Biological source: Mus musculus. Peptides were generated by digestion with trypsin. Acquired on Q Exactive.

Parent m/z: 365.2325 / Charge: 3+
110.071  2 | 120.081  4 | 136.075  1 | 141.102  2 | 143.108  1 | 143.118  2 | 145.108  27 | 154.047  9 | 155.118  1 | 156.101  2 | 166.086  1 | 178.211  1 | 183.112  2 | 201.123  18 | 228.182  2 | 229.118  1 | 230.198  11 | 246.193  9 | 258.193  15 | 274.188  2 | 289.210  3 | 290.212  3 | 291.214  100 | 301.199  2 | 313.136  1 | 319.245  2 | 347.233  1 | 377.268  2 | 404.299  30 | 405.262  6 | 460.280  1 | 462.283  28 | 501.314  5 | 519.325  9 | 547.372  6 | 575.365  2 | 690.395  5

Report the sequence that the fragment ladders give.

The precursor at m/z 365.2325, charge 3+, has a neutral mass of 1092.676 Da.

y series, C-terminal end first, starting from the mass of water plus a proton (19.018):
y1 291.214: +272.196 = K(+144.10)
y2 404.299: +113.085 = L/I
y3 519.325: +115.026 = D
Last y ion to whole peptide (MH+): 574.36 = an unresolved gap

b ions read from the N-terminal end; the starting point is a proton (1.007):
b1 258.193: +257.186 = L/I with the terminal +144.10
b2 405.262: +147.069 = F
b3 462.283: +57.021 = G
b4 575.365: +113.082 = L/I
b5 690.395: +115.030 = D
Last b ion to whole peptide (MH+, less water): 385.28 = a mass that would fit K(+144.10) + L/I

Match = (+144.10)-LFGLDIK(+144.10), mass (calc.) = 1092.679 Da. Caveat: nothing in these steps tells L from I.

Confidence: 98%
Annotated peaks:
| m/z | ion |
|---|---|
| 291.214 | y1+ |
| 404.299 | y2+ |
| 519.325 | y3+ |
| 258.193 | b1+ |
| 405.262 | b2+ |
| 462.283 | b3+ |
| 575.365 | b4+ |
| 690.395 | b5+ |
| 274.188 | y1-NH3+ |
| 501.314 | y3-H2O+ |
| 230.198 | a1+ |
| 377.268 | a2+ |
| 547.372 | a4+ |
| 201.123 | int. LD-CO |
| 229.118 | int. LD |
| 120.081 | immonium F |
| 145.108 | intact tag |